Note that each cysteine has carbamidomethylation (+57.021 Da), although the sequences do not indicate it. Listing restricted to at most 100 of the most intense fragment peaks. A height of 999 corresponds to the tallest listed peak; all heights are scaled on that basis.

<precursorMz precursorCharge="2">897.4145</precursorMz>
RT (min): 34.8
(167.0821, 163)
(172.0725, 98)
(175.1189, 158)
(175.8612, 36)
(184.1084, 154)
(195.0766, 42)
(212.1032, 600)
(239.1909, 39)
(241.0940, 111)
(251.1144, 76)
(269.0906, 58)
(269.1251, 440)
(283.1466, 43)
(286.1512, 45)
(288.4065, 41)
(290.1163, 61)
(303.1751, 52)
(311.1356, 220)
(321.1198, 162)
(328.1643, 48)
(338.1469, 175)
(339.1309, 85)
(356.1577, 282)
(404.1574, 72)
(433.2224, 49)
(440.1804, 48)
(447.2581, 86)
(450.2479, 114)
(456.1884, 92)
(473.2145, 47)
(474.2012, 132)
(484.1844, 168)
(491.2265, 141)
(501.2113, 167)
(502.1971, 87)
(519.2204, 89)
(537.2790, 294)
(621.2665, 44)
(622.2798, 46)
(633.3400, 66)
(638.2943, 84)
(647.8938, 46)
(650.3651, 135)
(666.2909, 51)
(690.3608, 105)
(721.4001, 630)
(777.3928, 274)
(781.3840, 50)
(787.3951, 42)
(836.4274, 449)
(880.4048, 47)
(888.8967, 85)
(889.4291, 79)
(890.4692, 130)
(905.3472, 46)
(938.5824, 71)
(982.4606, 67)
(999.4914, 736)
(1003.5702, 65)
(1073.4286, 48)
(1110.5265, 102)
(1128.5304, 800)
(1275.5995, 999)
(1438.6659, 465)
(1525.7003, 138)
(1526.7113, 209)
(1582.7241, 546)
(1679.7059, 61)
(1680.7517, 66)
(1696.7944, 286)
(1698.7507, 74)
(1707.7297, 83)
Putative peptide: PNGSYFEYDALSFGAR (prob. 99%)
Formula: C82H112N20O26; Share of listed intensity explained: 74%; Backbone bonds with an ion: 13 of 15; Neutral mass: 1792.814 Da
Fragment annotation: y_11 = 1275.5995, y_10 = 1128.5304, y_9 = 999.4914, y_7 = 721.4001, b_2 = 212.1032, y_14 = 1582.7241, y_12 = 1438.6659, y_8 = 836.4274, b_3 = 269.1251, y_5 = 537.2790, b_4 = 356.1577, y_13 M+1 = 1526.7113, b_4-H2O = 338.1469, b_5-H2O = 501.2113, y_1 = 175.1189, a_2 = 184.1084, a_5 = 491.2265, y_13 = 1525.7003, y_6 = 650.3651, y_4 = 450.2479, y_10-H2O = 1110.5265, int NG = 172.0725, b_5 = 519.2204, b_5-NH3 = 502.1971, b_4-NH3 = 339.1309, prec-NH3(2+) = 888.8967, a_6 = 638.2943, b_3-H2O = 251.1144, y_9-NH3 = 982.4606, y_6-NH3 = 633.3400, y_3 = 303.1751, b_6 = 666.2909, y_4-NH3 = 433.2224, int YFE = 440.1804, a_4 = 328.1643, b_9 = 1073.4286, y_3-NH3 = 286.1512, b_2-NH3 = 195.0766

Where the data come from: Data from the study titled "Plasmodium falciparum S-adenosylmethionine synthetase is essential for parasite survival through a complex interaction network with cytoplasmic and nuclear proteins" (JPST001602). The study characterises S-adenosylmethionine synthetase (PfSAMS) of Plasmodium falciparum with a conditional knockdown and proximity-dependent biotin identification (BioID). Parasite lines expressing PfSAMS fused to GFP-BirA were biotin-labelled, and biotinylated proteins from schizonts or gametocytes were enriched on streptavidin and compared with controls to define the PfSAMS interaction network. Recorded for this sample: organism: Plasmodium falciparum; strain: NF54; extract: streptavidin pull-down of biotinylated proteins; method: nanoLC-MS/MS Orbitrap Exploris 480 DDA positive mode. Proteins were digested with trypsin. Fragmented using HCD.